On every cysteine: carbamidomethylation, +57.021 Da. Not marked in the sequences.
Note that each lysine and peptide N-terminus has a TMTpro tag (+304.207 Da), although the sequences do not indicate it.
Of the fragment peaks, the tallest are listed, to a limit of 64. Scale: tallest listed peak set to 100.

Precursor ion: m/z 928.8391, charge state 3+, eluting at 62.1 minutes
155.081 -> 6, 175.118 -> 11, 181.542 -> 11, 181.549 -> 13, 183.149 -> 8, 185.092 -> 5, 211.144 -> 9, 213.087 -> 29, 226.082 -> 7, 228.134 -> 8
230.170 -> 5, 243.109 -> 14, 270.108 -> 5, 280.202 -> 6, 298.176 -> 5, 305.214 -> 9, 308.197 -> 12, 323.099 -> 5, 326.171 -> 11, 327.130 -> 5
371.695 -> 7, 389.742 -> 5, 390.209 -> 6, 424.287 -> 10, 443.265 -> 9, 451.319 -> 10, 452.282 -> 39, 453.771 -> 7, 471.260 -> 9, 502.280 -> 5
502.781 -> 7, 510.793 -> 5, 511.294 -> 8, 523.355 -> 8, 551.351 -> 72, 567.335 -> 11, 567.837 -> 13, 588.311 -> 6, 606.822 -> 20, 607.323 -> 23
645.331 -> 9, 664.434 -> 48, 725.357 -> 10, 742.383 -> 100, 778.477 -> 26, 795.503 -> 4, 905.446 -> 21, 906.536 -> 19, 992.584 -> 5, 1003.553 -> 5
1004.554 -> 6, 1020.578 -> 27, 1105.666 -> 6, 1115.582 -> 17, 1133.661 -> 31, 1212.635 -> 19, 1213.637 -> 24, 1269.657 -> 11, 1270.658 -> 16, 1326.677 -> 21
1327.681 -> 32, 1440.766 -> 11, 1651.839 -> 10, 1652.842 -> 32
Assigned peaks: y1 +R 175.118, y4 +GSA 390.209, y6 +PT 588.311, y7 +G 645.331, y8 +P 742.383, y8^2 371.695, y9 +Y 905.446, y11 +PL 1115.582, y12 +P 1212.635, y12^2 606.822, y13 +G 1269.657, y14 +G 1326.677, y17 +PDL 1651.839, b1 +F 452.282, b2 +V 551.351, b3 +L 664.434, b4 +N 778.477, b5 +Q 906.536, b6 +N 1020.578, b7 +L 1133.661, y8-NH3 725.357, b6-NH3 1003.553, a1 424.287, a2 523.355, a6 992.584, a7 1105.666, int(GP) 155.081, int(LP-CO) 183.149, int(PD-CO) 185.092, int(LP) 211.144, int(PD) 213.087, int(LN) 228.134, int(NQ) 243.109, int(PPL) 308.197, int(LPD) 326.171, int(PPLY) 471.260, intact tag 305.214, y12^2 13C 607.323, y12 13C 1213.637, y13 13C 1270.658, y14 13C 1327.681
Top hit: FVLNQNLPDLGGPPLYPGPTGSAR, probability 0.99
Formula: C121[13C]7H199N31[15N]2O36 | Theoretical neutral mass: 2783.4931 Da | Matched intensity: 80% | Backbone bonds with an ion: 17 of 23 | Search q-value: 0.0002 | Organism: Mus musculus | Order taken from the database: P8-L10, P14-L15, P19-T20, G21-A23

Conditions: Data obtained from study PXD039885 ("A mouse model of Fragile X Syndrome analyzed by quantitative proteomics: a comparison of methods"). The biological material was derived from Mus musculus. Conditions of this sample: material: cerebellum; tmt mix: wild type and Fmr1 knockout. Proteins were subjected to digestion with trypsin. How were the spectra acquired? On Orbitrap Eclipse, using HCD.